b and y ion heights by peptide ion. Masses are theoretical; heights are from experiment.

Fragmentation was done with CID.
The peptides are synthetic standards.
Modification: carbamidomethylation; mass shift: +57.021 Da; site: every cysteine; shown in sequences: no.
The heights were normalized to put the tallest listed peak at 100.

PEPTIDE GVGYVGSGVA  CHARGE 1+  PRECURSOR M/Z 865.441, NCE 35
377.182 5 b4
390.198 5 y5
476.250 19 b5
489.267 14 y6
533.272 7 b6
620.304 14 b7
652.330 5 y7
677.325 19 b8
709.352 12 y8
776.394 100 b9

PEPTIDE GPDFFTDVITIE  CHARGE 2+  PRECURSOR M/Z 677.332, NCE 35
261.145 17 y2
270.108 2 b3
362.192 35 y3
417.177 6 b4
475.276 50 y4
564.245 23 b5
574.345 8 y5
665.293 13 b6
780.320 10 b7
790.419 19 y7
879.388 62 b8
937.488 4 y8
992.472 100 b9
1093.520 40 b10
1206.604 73 b11

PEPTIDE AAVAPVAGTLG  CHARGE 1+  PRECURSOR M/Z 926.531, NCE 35
313.187 3 b4
410.240 3 b5
418.230 1 y5
509.308 15 b6
580.345 19 b7
614.351 52 y7
637.367 18 b8
685.388 22 y8
738.414 44 b9
784.456 4 y9
851.499 100 b10
855.493 20 y10

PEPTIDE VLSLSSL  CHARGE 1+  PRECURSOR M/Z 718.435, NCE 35
213.160 5 b2
219.134 3 y2
300.192 16 b3
306.166 15 y3
413.276 35 b4
419.250 16 y4
500.308 67 b5
506.282 64 y5
587.340 100 b6
619.366 5 y6

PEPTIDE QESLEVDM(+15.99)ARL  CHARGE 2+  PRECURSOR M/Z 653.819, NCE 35
258.108 6 b2
288.203 11 y2
311.155 2 y5²⁺
345.140 3 b3
359.240 8 y3
360.689 1 y6²⁺
425.210 4 y7²⁺
458.225 4 b4
481.752 9 y8²⁺
506.276 17 y4
525.268 12 y9²⁺
587.267 31 b5
588.272 51 b10²⁺
621.302 100 y5
686.336 4 b6
720.371 69 y6
801.362 4 b7
849.413 52 y7
948.398 2 b8
962.498 11 y8
1019.435 2 b9
1049.530 23 y9
1178.572 1 y10

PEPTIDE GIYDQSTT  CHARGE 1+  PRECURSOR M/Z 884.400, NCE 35
308.145 2 y3
334.176 3 b3
436.204 13 y4
449.203 14 b4
551.231 15 y5
577.262 73 b5
664.294 84 b6
714.294 42 y6
765.341 100 b7

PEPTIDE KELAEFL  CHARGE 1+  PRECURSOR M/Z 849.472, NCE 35
258.145 5 b2
279.170 2 y2
371.229 9 b3
408.213 2 y3
442.266 17 b4
479.250 1 y4
571.309 62 b5
592.334 9 y5
718.377 100 b6
721.377 5 y6

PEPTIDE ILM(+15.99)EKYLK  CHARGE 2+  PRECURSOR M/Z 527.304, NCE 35
227.175 18 b2
260.197 5 y2
374.211 10 b3
414.220 85 y6²⁺
423.260 18 y3
454.252 2 b7²⁺
470.762 100 y7²⁺
503.253 12 b4
551.355 15 y4
631.348 5 b5
680.398 27 y5
794.412 12 b6
827.433 77 y6
907.496 32 b7
940.517 8 y7

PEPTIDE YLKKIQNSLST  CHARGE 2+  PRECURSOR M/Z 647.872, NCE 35
207.098 5 y2
277.155 11 b2
320.182 3 y3
387.747 2 b6²⁺
405.250 5 b3
407.214 13 y4
444.769 2 b7²⁺
488.285 2 b8²⁺
509.798 31 y9²⁺
521.257 3 y5
533.345 14 b4
544.827 50 b9²⁺
566.340 7 y10²⁺
588.343 100 b10²⁺
762.399 4 y7
774.487 21 b6
888.530 6 b7
890.494 19 y8
975.562 4 b8
1018.589 15 y9
1088.646 13 b9

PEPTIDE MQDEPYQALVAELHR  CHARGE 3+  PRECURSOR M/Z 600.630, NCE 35
260.106 7 b2
312.178 2 y2
362.709 1 y6²⁺
375.133 4 b3
425.262 2 y3
454.769 3 y8²⁺
504.176 3 b4
518.799 2 y9²⁺
554.305 5 y4
625.342 7 y5
648.857 11 y11²⁺
713.378 11 y12²⁺
724.410 6 y6
764.292 1 b6
770.891 100 y13²⁺
813.385 2 b14²⁺
834.921 13 y14²⁺
837.494 2 y7
892.351 1 b7
908.531 5 y8
963.388 3 b8
1076.472 1 b9

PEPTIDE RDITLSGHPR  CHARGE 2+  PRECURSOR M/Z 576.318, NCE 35
175.119 7 y1
272.135 35 b2
385.219 3 b3
409.231 6 y3
440.754 8 y8²⁺
466.252 8 y4
486.267 3 b4
489.262 4 b9²⁺
498.267 15 y9²⁺
553.284 29 y5
599.351 3 b5
666.368 8 y6
686.383 2 b6
743.405 15 b7
767.416 16 y7
880.464 100 b8
977.516 12 b9
995.527 34 y9

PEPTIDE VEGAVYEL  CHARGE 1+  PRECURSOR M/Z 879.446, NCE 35
286.140 2 b3
357.177 10 b4
424.208 7 y3
456.245 29 b5
523.276 9 y4
594.313 2 y5
619.309 59 b6
651.335 13 y6
748.351 100 b7
780.377 4 y7

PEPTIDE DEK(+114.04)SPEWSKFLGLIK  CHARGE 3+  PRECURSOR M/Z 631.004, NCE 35
245.077 3 b2
336.153 1 b5²⁺
409.779 3 y7²⁺
430.302 1 y4
453.295 3 y8²⁺
487.215 16 b3
537.230 2 b8²⁺
543.386 2 y5
546.334 8 y9²⁺
574.247 7 b4
601.278 2 b9²⁺
610.856 5 y10²⁺
659.382 15 y11²⁺
671.299 8 b5
702.898 100 y12²⁺
731.354 1 b11²⁺
759.865 3 b12²⁺
800.342 4 b6
816.407 2 b13²⁺
818.550 6 y7
823.967 26 y13²⁺
872.949 2 b14²⁺
905.582 5 y8
1091.661 3 y9
1220.704 1 y10
1317.757 1 y11